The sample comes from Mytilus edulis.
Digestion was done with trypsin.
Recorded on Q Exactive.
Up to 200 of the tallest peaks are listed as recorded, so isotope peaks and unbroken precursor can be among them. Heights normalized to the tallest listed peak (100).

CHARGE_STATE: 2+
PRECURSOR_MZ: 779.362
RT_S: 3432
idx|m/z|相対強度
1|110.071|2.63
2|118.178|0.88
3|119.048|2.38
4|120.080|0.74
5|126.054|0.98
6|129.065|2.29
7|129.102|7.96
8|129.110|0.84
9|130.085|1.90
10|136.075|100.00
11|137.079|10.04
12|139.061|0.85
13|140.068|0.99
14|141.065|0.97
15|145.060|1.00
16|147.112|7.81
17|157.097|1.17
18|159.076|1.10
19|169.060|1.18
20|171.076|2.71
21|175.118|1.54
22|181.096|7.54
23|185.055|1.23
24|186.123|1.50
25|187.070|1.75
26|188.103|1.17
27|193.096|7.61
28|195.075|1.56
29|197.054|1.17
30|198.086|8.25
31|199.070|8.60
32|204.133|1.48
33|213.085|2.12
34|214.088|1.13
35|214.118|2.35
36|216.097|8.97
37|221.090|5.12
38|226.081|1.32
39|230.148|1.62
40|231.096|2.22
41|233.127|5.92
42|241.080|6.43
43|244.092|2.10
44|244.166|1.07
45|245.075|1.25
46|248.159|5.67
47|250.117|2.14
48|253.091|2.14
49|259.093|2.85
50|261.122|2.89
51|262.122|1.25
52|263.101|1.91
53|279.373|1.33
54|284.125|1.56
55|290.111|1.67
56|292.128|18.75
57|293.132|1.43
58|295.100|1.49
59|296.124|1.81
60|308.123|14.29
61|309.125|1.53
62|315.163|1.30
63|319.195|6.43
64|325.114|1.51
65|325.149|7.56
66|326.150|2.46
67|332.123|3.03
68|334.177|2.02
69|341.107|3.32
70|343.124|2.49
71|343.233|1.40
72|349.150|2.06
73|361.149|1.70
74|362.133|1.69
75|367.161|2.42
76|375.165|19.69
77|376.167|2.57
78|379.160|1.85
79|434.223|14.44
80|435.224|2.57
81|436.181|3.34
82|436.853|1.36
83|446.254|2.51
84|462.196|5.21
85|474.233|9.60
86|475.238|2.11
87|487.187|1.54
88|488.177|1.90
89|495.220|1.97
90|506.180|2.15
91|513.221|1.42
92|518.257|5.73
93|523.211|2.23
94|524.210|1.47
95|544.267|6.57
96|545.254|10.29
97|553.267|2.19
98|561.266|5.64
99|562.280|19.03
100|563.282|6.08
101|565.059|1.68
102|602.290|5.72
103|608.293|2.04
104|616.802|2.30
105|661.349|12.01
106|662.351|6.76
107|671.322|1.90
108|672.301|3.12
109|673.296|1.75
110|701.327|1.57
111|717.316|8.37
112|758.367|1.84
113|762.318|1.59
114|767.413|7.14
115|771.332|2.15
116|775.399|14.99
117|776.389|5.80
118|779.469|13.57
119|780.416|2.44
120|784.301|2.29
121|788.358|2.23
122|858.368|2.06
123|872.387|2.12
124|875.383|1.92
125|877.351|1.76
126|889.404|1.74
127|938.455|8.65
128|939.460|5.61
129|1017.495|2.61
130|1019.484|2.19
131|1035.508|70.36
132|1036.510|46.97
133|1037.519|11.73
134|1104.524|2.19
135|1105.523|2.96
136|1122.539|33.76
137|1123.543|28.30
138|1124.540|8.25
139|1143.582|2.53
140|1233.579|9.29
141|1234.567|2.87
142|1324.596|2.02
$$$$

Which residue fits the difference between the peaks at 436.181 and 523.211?
Gap 87.030: serine (S), residue mass 87.032.

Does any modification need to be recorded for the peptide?
No.

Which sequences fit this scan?
#1 SGYQSPYNVQDATK 99%

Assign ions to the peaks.
129.102 = y1-H2O; 130.085 = y1-NH3; 136.075 = imm Y; 137.079 = imm Y M+1; 145.060 = b2; 147.112 = y1; 159.076 = int DA-CO; 186.123 = int NV-CO; 187.070 = int DA; 188.103 = int QS-CO; 193.096 = int GY-CO; 198.086 = int QS-H2O; 214.118 = int NV; 216.097 = int QS; 221.090 = int GY; 230.148 = y2-H2O; 233.127 = int PY-CO; 244.092 = int QD; 248.159 = y2; 261.122 = int PY; 290.111 = b3-H2O; 292.128 = int YQ; 293.132 = int YQ M+1; 308.123 = b3; 309.125 = b3 M+1; 319.195 = y3; 349.150 = int GYQ; 361.149 = int YQS-H2O; 375.165 = int PYN; 376.167 = int PYN M+1; 379.160 = int YQS; 434.223 = y4; 435.224 = y4 M+1; 436.181 = b4; 462.196 = int SPYN; 474.233 = int PYNV; 475.238 = int PYNV M+1; 495.220 = a5; 518.257 = y9^2; 523.211 = b5; 524.210 = b5 M+1; 544.267 = y5-H2O; 545.254 = y5-NH3; 562.280 = y5; 563.282 = y5 M+1; 602.290 = int PYNVQ; 616.802 = y11-H2O^2; 661.349 = y6; 662.351 = y6 M+1; 717.316 = int PYNVQD; 758.367 = y7-NH3; 775.399 = y7; 938.455 = y8; 939.460 = y8 M+1; 1017.495 = y9-H2O; 1035.508 = y9; 1036.510 = y9 M+1; 1037.519 = y9 M+2; 1104.524 = y10-H2O; 1105.523 = y10-H2O M+1; 1122.539 = y10; 1123.543 = y10 M+1; 1124.540 = y10 M+2; 1233.579 = y11-NH3

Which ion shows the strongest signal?
At m/z 136.075: imm Y, corresponding to the immonium ion of tyrosine.

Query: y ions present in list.
y1, y2, y3, y4, y5, y6, y7, y8, y9 and y10.